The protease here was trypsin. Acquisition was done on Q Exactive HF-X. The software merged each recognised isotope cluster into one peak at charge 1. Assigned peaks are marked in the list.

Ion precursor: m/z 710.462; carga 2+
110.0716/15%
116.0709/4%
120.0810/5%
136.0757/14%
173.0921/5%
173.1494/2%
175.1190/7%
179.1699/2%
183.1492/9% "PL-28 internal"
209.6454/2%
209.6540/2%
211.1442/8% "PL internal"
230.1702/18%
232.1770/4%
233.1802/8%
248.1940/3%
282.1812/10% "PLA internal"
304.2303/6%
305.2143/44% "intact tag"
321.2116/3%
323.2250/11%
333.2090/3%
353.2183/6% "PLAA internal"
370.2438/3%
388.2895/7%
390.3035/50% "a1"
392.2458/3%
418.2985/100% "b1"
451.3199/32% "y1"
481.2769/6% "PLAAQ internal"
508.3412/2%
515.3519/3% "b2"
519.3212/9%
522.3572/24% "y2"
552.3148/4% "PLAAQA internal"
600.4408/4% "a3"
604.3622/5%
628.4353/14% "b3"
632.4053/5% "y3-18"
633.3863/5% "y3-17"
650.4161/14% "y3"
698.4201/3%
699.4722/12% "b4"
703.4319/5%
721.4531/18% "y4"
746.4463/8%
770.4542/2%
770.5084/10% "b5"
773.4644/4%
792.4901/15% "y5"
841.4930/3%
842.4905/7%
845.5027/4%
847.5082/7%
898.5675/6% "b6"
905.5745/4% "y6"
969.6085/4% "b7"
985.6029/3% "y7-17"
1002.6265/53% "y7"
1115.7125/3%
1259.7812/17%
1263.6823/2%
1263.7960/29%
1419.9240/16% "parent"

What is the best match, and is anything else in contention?
[TMTpro]-LPLAAQAK[TMTpro]
Confidence: 99%

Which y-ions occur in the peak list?
y1, y2, y3, y4, y5, y6 and y7.

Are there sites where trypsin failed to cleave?
Missed cleavages: none.